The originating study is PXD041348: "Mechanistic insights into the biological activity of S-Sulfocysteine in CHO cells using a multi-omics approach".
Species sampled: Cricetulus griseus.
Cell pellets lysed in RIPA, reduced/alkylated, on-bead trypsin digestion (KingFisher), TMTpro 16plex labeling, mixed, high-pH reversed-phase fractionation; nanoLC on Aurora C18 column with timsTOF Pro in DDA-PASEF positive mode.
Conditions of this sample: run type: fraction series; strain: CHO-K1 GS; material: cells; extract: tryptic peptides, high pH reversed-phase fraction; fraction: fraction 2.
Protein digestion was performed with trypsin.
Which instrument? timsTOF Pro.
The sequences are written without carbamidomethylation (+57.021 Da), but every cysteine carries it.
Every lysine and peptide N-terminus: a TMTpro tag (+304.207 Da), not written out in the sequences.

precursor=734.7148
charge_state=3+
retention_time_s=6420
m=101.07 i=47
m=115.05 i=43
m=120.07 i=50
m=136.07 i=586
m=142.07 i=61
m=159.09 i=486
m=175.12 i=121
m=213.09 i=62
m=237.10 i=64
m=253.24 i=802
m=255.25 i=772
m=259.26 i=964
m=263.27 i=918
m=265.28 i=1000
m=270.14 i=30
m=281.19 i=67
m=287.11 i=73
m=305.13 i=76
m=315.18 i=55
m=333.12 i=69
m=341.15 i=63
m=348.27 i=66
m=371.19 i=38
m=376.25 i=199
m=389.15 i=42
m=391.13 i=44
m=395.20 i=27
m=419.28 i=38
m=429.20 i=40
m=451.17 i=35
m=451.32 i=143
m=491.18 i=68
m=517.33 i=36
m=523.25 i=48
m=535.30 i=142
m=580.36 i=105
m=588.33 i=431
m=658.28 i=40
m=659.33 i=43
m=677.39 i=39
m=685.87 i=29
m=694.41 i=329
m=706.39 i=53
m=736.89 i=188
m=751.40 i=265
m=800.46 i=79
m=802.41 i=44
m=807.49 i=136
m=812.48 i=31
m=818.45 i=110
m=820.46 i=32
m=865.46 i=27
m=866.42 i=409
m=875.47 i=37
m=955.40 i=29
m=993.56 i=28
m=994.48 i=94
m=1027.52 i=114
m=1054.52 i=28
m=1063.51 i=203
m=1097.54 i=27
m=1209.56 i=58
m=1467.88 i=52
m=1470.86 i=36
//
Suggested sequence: APDYDQSQWLNEK
Conf.: firm
PTMs: only the fixed ones | Monoisotopic mass: 2201.1250 Da | Precursor error: -1.1 ppm | Backbone bonds with an ion: 10 of 12 | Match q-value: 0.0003 | Neutral mass: 2201.123 Da
Annotation: 101.07: immonium Q, 136.07: immonium Y, 159.09: immonium W, 376.25: b1, 451.32: y1, 491.18: PDYD internal, 580.36: y2, 588.33: b3, 677.39: y3-17, 694.41: y3, 751.40: b4, 807.49: y4, 866.42: b5, 993.56: y5, 994.48: b6, 1063.51: b7-18, 1209.56: b8